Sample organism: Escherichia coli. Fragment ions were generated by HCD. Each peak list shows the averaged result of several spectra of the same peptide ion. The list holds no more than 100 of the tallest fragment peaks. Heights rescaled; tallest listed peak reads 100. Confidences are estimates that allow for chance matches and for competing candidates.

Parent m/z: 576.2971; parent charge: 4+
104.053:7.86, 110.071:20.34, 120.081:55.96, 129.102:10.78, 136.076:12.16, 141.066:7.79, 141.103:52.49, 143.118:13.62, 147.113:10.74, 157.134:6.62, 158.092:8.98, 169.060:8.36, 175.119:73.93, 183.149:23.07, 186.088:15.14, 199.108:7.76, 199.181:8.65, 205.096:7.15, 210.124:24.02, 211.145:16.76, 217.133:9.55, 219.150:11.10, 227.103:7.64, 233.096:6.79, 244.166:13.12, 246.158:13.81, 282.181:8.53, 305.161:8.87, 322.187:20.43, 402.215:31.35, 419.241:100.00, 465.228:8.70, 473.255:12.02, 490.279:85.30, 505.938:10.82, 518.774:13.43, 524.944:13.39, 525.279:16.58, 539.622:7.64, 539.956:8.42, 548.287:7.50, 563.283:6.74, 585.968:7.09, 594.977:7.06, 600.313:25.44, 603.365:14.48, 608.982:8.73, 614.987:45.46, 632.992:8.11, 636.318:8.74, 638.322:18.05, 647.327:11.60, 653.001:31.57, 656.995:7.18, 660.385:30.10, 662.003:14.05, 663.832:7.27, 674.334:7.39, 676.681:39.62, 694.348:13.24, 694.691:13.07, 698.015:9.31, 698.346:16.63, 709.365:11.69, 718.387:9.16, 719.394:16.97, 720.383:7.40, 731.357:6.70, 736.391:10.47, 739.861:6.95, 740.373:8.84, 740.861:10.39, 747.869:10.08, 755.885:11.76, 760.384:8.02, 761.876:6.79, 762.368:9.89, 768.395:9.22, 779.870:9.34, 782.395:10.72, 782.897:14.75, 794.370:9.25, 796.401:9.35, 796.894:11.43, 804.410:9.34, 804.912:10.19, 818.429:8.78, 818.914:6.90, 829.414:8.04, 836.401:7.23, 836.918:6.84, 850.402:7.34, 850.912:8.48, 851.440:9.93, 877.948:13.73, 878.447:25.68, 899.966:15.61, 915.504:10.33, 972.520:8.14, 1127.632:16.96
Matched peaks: y1 = 175.119; y2 = 322.187; y3 = 419.241; y3²⁺ = 210.124; y4 = 490.279; y5 = 603.365; y6 = 660.385; y9 = 915.504; y10 = 972.520; b2 = 211.145; b3 = 282.181; y1-NH3 = 158.092; y2-NH3 = 305.161; y3-NH3 = 402.215; y4-NH3 = 473.255; a2 = 183.149; Imm-M = 104.053; Imm-F = 120.081
Top hit: LPANPETPVIM[+15.9949]IGPGTGIAPFR plus a potassium ion in place of a proton (+37.956 Da), site not determined
Estimated confidence: 95%
Lower-ranked matches: none in contention
From protein: Sulfite reductase [NADPH] flavoprotein alpha-component (cysJ, P38038)
Location: 447-468
Protein's organism: Escherichia coli